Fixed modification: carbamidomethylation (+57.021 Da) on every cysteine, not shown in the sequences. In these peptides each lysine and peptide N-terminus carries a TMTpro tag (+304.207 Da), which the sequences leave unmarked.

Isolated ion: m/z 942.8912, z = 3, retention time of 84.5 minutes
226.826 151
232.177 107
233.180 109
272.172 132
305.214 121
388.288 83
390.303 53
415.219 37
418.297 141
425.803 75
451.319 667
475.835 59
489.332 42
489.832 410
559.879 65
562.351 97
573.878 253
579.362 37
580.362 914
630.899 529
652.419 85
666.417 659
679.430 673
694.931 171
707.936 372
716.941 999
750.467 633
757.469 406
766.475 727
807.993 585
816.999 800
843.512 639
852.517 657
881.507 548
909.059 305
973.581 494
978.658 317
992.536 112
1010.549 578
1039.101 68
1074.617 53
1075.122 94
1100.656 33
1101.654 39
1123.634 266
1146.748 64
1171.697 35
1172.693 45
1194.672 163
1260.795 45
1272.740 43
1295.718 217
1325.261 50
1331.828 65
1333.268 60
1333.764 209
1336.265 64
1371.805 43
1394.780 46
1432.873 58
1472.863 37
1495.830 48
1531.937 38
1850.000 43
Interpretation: LKQPANATVTAIEMAVEK
How sure: firm
Could also be: nothing close
PTMs: only the fixed ones
Chemical formula: C107[13C]21H219N25[15N]6O36S
Precursor error: +0.4 ppm
Intensity explained: 89%
Backbone bonds with an ion: 16 of 17
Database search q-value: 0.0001
Residues whose order the peaks leave open: P4-A5
Assignments:
226.826 151 ?
232.177 107 ?
233.180 109 ?
272.172 132 ?
305.214 121 cleaved tag
388.288 83 ?
390.303 53 a1+
415.219 37 int TAIE
418.297 141 b1+
425.803 75 b2++
451.319 667 y1+
475.835 59 ?
489.332 42 ?
489.832 410 b3++
559.879 65 ?
562.351 97 y2-H2O+
573.878 253 b5++
579.362 37 ?
580.362 914 y2+
630.899 529 b6++
652.419 85 ?
666.417 659 b7++
679.430 673 y3+
694.931 171 ?
707.936 372 b8-H2O++
716.941 999 b8++
750.467 633 y4+
757.469 406 b9-H2O++
766.475 727 b9++
807.993 585 b10-H2O++
816.999 800 b10++
843.512 639 b11-H2O++
852.517 657 b11++
881.507 548 y5+
909.059 305 b12++
973.581 494 b13++
978.658 317 b3+
992.536 112 y6-H2O+
1010.549 578 y6+
1039.101 68 b14++
1074.617 53 b15++
1075.122 94 b15++ 13C
1100.656 33 ?
1101.654 39 ?
1123.634 266 y7+
1146.748 64 b5+
1171.697 35 ?
1172.693 45 ?
1194.672 163 y8+
1260.795 45 b6+
1272.740 43 ?
1295.718 217 y9+
1325.261 50 ?
1331.828 65 b7+
1333.268 60 ?
1333.764 209 ?
1336.265 64 ?
1371.805 43 ?
1394.780 46 y10+
1432.873 58 b8+
1472.863 37 ?
1495.830 48 y11+
1531.937 38 b9+
1850.000 43 ?

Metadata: Proteins were proteolysed with trypsin. Acquisition instrument: Orbitrap Fusion Lumos.